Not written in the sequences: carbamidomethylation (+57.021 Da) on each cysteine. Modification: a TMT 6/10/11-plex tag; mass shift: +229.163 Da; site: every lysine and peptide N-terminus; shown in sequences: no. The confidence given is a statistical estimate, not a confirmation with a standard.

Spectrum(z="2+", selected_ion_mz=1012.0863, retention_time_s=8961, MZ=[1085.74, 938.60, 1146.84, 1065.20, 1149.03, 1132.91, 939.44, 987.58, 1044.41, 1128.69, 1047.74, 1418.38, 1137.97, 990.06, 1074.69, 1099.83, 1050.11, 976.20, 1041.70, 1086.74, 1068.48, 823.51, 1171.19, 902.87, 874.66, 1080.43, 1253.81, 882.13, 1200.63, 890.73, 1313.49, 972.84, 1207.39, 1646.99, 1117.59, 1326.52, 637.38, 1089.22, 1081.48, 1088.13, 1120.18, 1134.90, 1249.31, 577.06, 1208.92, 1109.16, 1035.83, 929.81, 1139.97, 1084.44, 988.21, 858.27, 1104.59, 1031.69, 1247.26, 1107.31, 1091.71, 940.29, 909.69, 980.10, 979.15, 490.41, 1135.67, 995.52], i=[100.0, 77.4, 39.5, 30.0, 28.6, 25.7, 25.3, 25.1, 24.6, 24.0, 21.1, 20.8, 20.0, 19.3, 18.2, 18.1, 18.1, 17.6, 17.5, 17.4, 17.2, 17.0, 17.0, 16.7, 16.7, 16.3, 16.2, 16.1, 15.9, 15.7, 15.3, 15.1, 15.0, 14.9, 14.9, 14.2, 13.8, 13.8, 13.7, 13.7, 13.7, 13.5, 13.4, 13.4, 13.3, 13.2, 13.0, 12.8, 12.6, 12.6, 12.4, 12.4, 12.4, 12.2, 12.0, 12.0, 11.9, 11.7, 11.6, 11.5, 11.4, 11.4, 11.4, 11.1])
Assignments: 490.41: b2, 637.38: b3, 823.51: b4, 938.60: b5, 939.44: b5 iso1, 1085.74: y8, 1086.74: y8 iso1, 1104.59: b7-18, 1200.63: y9, 1646.99: y12
What it could be: {"FLFWDPSLLEAVK": "99%"}
Calculated monoisotopic mass: 2022.1596 Da; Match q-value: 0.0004; Protein's organism: Homo sapiens; Observed mass: 2022.158 Da; Order taken from the database: P6-K13

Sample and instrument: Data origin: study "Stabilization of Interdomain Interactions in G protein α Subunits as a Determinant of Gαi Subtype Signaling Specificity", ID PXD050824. The sample derives from Homo sapiens. The protease here was trypsin. The peptide ions were fragmented by CID; the mass spectrometer was Orbitrap Fusion. Fragment m/z values are accurate only to about 0.5.